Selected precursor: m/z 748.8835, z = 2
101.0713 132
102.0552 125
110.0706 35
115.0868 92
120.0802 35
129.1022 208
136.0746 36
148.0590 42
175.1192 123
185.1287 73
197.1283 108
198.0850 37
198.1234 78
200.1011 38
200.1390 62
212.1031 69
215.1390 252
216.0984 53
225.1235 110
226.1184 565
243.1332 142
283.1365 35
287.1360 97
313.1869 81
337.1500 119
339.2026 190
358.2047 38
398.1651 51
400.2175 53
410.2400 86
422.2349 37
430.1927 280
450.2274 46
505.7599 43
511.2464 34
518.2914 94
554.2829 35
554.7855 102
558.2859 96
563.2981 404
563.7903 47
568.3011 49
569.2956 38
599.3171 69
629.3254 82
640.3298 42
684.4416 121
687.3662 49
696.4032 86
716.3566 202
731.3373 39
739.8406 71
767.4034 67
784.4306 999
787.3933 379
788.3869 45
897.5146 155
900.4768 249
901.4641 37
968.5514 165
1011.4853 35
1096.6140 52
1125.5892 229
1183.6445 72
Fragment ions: 148.0590 = y1, 430.1927 = y4, 558.2859 = y5, 629.3254 = y6, 716.3566 = y7, 787.3933 = y8, 900.4768 = y9, 1125.5892 = y11, 563.2981 = y11++, 243.1332 = b2, 554.7855 = y11-NH3++, 225.1235 = b2-H2O, 102.0552 = a1, 215.1390 = a2, 339.2026 = internal PQI, 410.2400 = internal PQIA, 101.0713 = imm. Q
Peptide call: ELEPQIASAKPNAE
Est. probability: 0.99
Chemical formula: C64H105N17O24; Theoretical neutral mass: 1495.7518 Da; Bond coverage: 9 of 13; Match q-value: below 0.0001; Measured neutral mass: 1495.752 Da; Order not shown by the fragments: E1-L2, P4-Q5, P11-A13
Another precursor seems to contribute: LAQSQALPPSSLQR (2+, m/z 748.42): 175.1192 = y1, 185.1287 = b2, 313.1869 = b3, 400.2175 = b4, 599.3171 = b6, 784.4306 = y7, 897.5146 = y8, 968.5514 = y9, 1096.6140 = y10, 1183.6445 = y11

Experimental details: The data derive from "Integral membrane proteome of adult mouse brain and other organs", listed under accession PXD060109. Organism(s): Mus musculus. Experimental condition: genotype: wild type; material: spleen; extract: integral membrane fraction (carbonate-extracted); time: adult. Peptides were generated by digestion with trypsin.